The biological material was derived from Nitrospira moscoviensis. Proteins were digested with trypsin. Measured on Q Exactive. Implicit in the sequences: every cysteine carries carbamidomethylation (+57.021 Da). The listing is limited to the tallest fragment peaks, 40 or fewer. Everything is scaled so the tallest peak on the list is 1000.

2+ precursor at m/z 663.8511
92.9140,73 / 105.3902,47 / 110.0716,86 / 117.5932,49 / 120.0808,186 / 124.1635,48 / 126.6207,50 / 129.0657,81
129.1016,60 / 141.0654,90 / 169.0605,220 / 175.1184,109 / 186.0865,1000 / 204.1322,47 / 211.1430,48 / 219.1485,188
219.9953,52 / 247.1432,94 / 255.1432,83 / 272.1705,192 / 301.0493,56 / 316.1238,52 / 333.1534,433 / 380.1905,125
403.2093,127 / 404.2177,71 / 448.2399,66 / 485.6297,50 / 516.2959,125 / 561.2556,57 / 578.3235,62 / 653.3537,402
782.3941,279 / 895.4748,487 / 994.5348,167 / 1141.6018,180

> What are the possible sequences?
GQFVIEHIMPR
Confidence: 99%

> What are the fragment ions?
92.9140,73 none / 105.3902,47 none / 110.0716,86 imm H / 117.5932,49 none / 120.0808,186 imm F / 124.1635,48 none / 126.6207,50 none / 129.0657,81 none
129.1016,60 none / 141.0654,90 none / 169.0605,220 b2-NH3+ / 175.1184,109 y1+ / 186.0865,1000 b2+ / 204.1322,47 none / 211.1430,48 none / 219.1485,188 internal-FV-CO
219.9953,52 none / 247.1432,94 internal-FV / 255.1432,83 y2-NH3+ / 272.1705,192 y2+ / 301.0493,56 none / 316.1238,52 b3-NH3+ / 333.1534,433 b3+ / 380.1905,125 internal-IEH
403.2093,127 y3+ / 404.2177,71 none / 448.2399,66 y7++ / 485.6297,50 none / 516.2959,125 y4+ / 561.2556,57 none / 578.3235,62 none / 653.3537,402 y5+
782.3941,279 y6+ / 895.4748,487 y7+ / 994.5348,167 y8+ / 1141.6018,180 y9+

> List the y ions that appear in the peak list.
y1, y2, y3, y4, y5, y6, y7, y8 and y9.